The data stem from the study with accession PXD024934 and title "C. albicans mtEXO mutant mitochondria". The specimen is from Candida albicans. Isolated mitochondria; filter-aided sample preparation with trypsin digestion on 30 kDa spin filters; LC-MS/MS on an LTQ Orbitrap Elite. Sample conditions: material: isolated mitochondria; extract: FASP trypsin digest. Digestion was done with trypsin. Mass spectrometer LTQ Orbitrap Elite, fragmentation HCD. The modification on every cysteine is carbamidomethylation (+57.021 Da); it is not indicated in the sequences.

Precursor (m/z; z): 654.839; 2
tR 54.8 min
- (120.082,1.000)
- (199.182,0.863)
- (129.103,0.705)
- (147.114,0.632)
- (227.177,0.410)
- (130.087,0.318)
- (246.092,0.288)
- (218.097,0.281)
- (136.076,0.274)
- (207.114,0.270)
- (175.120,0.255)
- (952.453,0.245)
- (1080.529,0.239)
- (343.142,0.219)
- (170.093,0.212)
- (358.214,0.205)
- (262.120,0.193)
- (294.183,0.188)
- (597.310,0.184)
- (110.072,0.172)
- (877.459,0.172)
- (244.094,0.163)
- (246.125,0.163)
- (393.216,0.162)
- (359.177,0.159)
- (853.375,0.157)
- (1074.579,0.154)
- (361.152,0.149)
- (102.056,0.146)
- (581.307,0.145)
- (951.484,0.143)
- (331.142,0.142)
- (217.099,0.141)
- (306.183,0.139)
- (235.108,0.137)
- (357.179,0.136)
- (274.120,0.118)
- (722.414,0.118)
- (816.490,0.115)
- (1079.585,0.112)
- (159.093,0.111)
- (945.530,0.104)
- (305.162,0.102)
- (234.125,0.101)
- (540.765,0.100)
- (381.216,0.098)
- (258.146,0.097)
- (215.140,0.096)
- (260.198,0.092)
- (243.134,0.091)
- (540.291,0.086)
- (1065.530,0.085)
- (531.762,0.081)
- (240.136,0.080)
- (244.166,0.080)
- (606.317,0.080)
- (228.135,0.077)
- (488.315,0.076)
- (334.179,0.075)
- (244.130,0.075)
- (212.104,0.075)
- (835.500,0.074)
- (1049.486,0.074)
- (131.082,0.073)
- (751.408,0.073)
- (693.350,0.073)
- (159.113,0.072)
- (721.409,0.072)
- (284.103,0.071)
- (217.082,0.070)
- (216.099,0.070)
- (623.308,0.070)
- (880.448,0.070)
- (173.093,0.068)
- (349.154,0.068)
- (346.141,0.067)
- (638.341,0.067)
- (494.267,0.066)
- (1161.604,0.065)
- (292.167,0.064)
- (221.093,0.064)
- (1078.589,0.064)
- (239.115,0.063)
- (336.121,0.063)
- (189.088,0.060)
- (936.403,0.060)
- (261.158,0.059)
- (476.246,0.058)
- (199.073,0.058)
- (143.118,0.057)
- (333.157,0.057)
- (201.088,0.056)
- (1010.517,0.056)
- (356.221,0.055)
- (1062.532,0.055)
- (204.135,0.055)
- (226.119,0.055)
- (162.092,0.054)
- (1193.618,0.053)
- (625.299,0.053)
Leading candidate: FSEEAEKDLIK
Probability correct: 99%
Mods: none
Share of listed intensity explained: 30%
Backbone bonds with an ion: 8 of 10
Annotation: 147.114 y(1) | 260.198 y(2) | 488.315 y(4) | 816.490 y(7) | 945.530 y(8) | 1074.579 y(9) | 1161.604 y(10) | 581.307 y(10)^2 | 235.108 b(2) | 936.403 b(8) | 1049.486 b(9) | 129.103 y(1)-H2O | 130.087 y(1)-NH3 | 217.099 b(2)-H2O | 346.141 b(3)-H2O | 207.114 a(2) | 102.056 imm E | 120.082 imm F
Probably co-isolated: NMIVCSGSDSLK [z=2] - 246.092 b(2) | 359.177 b(3) | 606.317 y(6) | 693.350 y(7) | 853.375 y(8) | 952.453 y(9) | 1065.530 y(10)